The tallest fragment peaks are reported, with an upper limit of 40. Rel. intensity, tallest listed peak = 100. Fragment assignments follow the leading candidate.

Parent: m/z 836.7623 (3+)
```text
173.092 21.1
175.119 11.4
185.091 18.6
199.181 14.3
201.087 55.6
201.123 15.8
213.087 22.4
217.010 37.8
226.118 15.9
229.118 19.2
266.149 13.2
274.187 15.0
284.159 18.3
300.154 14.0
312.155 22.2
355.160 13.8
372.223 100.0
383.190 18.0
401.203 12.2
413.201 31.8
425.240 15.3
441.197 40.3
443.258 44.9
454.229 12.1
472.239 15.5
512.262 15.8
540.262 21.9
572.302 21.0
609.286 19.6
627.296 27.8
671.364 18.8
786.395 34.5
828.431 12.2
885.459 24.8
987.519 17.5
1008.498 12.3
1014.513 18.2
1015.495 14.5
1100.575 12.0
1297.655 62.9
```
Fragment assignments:
y4 372.223
y5 +A 443.258
y6 +E 572.302
y7 +V 671.364
y8 +D 786.395
y9 +V 885.459
y10 +E 1014.513
y13 +PSV 1297.655
b2 +AE 201.087
b3 +V 300.154
b4 +T 401.203
b5 +A 472.239
y2-NH3 201.123
b4-H2O 383.190
b5-H2O 454.229
a2 173.092
internal-PS 185.091
internal-PD 213.087
internal-APG 226.118
internal-EV 229.118
internal-PSV-H2O 266.149
internal-PSV 284.159
internal-PDV 312.155
internal-EAPG 355.160
internal-PSVE 413.201
internal-PDVE 441.197
internal-PDVEV 540.262
internal-PDVEVS 627.296
Assignment: AEVTAPDVEVSLPSVEVDVEAPGAK (99%)
Modified residues: none
Formula: C109H178N26O41
Calculated mass: 2507.2643 Da
Intensity explained: 79%
Protein: Protein AHNAK2 (AHNAK2, Q8IVF2)
Position in protein: 1115-1139

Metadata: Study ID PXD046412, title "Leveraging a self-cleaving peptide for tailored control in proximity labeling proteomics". The sample analysed here came from Homo sapiens. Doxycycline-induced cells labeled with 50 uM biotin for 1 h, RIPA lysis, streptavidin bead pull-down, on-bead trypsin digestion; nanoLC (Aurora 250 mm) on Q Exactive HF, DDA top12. Conditions of this sample: material: cells; extract: streptavidin pull-down of biotinylated proteins. Protein digestion was performed with trypsin. Measured on Q Exactive HF. Note that fragments of known charge are reported as if singly charged.